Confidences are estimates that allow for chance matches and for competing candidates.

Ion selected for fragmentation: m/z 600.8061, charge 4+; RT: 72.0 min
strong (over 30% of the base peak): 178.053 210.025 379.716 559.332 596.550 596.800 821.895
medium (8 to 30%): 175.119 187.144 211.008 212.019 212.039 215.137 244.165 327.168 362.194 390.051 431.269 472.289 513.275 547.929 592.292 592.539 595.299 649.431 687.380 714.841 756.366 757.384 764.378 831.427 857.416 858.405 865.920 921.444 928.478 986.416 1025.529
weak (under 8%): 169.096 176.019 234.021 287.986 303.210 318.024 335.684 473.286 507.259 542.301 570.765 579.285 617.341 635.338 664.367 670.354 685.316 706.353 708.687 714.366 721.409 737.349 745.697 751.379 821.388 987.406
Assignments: y1 +R at 175.119, y2 +K at 303.210, y3 +Q at 431.269, y4 +Q at 559.332, y5 +Q at 687.380, y6^2 +A at 379.716, y18^3 at 714.366, b9^2 at 579.285, b12^2 +EAA at 714.841, b13^2 +V at 764.378, b14^2 +D at 821.895, b15^2 +A at 857.416, b16^2 +Q at 921.444, y4-NH3 at 542.301, y5-NH3 at 670.354, y5-NH3^2 at 335.684, y9-H2O at 1025.529, y9-H2O^2 at 513.275, y13-NH3^2 at 756.366, b9-NH3^2 at 570.765, precursor-NH3^4 at 596.550, precursor-NH3^4+i at 596.800
Interpretation: MQEEVVRREEAAVDAQQQKR
Assignment confidence: 0.99
Molecular formula: C97H166N34O35S
Error: -0.9 ppm
Intensity explained: 46%
Bond coverage: 10 of 19
Species: Homo sapiens
Stretches of unproven order: M1-Q2, E3-E9, E10-A12

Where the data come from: Organisms in this study: Homo sapiens and Mus musculus. The sample was digested using trypsin. Instrument = Q Exactive.